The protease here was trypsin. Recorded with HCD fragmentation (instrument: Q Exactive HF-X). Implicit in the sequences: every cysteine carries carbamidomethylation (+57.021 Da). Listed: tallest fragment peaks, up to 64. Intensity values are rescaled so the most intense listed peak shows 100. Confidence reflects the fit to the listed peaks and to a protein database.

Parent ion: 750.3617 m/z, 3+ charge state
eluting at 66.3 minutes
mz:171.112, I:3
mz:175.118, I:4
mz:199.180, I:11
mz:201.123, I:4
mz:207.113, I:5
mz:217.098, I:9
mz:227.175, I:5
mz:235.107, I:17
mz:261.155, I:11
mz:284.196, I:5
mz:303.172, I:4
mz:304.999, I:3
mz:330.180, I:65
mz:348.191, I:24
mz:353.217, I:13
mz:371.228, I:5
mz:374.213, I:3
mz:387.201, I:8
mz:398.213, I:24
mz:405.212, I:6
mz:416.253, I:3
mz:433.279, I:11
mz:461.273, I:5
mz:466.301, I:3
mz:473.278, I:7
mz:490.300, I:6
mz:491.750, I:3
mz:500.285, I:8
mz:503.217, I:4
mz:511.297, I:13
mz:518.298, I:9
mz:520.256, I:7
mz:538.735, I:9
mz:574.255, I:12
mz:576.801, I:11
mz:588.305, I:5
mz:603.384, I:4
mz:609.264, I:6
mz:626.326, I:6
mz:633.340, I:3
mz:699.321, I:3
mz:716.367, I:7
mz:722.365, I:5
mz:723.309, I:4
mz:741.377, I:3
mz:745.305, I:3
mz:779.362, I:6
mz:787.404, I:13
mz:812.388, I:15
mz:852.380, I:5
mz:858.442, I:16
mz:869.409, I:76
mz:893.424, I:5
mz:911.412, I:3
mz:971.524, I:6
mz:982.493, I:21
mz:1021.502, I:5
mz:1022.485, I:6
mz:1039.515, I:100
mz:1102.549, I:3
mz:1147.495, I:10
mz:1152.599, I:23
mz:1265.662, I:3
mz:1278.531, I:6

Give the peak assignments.
858.44 = y8; 787.40 = y7; 574.26 = b11 2+; 1147.50 = b11; 538.74 = b10 2+; 716.37 = y6; 473.28 = y4; 971.52 = y9; 1278.53 = b12; 588.31 = y5; 303.17 = y2; 175.12 = y1; 503.22 = b9 2+; 723.31 = b14-NH3 2+; 745.31 = b7; 374.21 = y3; 1102.55 = y10

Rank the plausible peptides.
ADRDEASPYAAMLAAQDVAQR - 0.99
Apparently also in the isolation window: FSLIGIGGEDIHNK, 2+, precursor 750.40. Ions: 235.11 = b2; 261.16 = y2; 348.19 = b3; 398.21 = y3; 461.27 = b4; 511.30 = y4; 518.30 = b5; 626.33 = y5; 812.39 = y7; 869.41 = y8; 982.49 = y9; 1039.52 = y10; 1152.60 = y11